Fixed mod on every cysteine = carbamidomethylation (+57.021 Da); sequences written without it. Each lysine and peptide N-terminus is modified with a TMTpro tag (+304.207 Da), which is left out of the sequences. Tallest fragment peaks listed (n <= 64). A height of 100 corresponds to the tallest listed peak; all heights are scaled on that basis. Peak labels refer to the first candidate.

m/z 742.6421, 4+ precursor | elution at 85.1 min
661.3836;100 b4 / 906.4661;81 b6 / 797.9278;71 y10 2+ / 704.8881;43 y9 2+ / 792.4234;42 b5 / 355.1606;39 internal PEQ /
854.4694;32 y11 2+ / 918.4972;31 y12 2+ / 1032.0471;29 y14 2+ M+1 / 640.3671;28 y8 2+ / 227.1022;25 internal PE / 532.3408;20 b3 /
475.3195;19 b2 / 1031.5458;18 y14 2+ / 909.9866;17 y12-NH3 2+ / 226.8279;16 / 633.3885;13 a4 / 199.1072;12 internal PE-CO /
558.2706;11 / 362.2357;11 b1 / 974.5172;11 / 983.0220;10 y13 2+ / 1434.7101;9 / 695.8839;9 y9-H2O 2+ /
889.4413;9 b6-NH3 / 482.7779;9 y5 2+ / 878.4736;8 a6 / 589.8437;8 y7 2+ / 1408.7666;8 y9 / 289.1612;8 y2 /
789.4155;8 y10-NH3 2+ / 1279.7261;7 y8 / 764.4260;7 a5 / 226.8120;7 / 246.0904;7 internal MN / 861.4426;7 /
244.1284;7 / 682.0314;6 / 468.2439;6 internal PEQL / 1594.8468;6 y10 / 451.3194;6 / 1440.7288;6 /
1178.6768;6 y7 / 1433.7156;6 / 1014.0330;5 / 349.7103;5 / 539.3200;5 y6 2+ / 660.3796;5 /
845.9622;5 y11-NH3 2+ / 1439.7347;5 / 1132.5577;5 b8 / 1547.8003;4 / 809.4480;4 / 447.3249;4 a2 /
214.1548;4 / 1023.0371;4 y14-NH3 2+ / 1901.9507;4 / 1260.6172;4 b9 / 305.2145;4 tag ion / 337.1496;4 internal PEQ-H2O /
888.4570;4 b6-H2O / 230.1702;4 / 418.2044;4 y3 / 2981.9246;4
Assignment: GLGEMNPEQLWETTLNKENR
How sure: very high
Modified residues: only the fixed ones; Chemical formula: C116[13C]14H209N31[15N]4O41S; Monoisotopic mass: 2966.5417 Da; Explained intensity: 85%; Bonds covered: 17 of 19; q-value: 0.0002; Protein match: DNA gyrase subunit B (gyrB, Q6MRR8); Location: 743-762; Precursor neutral mass: 2966.539 Da; Order taken from the database: N16-K17, N19-R20

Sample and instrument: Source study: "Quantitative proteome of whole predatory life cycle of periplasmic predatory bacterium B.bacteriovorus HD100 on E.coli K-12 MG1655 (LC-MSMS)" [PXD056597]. The biological material was derived from Bdellovibrio bacteriovorus HD100. Sample details: strain: HD100 and K-12 MG1655; material: cell pellet; genotype: wild type; medium: Ca/HEPES buffer. Protease for the digest: trypsin. Measured on Orbitrap Fusion Lumos.